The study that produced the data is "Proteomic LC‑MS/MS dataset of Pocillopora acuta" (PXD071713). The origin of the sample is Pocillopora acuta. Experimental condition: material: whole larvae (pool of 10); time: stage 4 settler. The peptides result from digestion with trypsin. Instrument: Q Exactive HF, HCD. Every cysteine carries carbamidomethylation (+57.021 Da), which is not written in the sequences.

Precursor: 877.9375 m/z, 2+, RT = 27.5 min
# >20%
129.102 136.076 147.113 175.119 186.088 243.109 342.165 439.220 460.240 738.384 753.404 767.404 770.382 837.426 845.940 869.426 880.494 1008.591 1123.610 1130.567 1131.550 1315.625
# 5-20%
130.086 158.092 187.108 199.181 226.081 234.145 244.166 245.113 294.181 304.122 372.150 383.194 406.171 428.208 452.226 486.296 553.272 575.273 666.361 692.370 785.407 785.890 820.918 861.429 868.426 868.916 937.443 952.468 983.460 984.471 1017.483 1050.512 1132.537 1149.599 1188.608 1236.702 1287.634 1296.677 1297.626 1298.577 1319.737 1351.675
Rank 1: NAGEM[Oxidation]IDKLTLTYNR (confidence 99%)
Mods: oxidation on M5; Elemental formula: C74H123N21O26S; Share of listed intensity explained: 41%; Bonds covered: 13 of 14; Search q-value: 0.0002; Precursor neutral mass: 1753.860 Da; Stretches of unproven order: Y13-N14
What each peak is: [(136.076, "imm(Y)"), (158.092, "a2"), (175.119, "y1"), (186.088, "b2"), (226.081, "b3-NH3"), (243.109, "b3"), (372.150, "b4"), (452.226, "y3"), (553.272, "y4"), (666.361, "y5"), (692.370, "y11++"), (753.404, "y13-CH4SO++"), (767.404, "y6"), (785.407, "y13++"), (820.918, "y14++"), (845.940, "parent-CH4SO++"), (869.426, "parent-NH3++"), (880.494, "y7"), (1008.591, "y8"), (1123.610, "y9"), (1236.702, "y10"), (1319.737, "y11-CH4SO")]
Looks chimeric with: NQYYGGESASITPLEK [z=2] - y1 147.113, b3 406.171, y4 486.296, y12 1188.608, y13 1351.675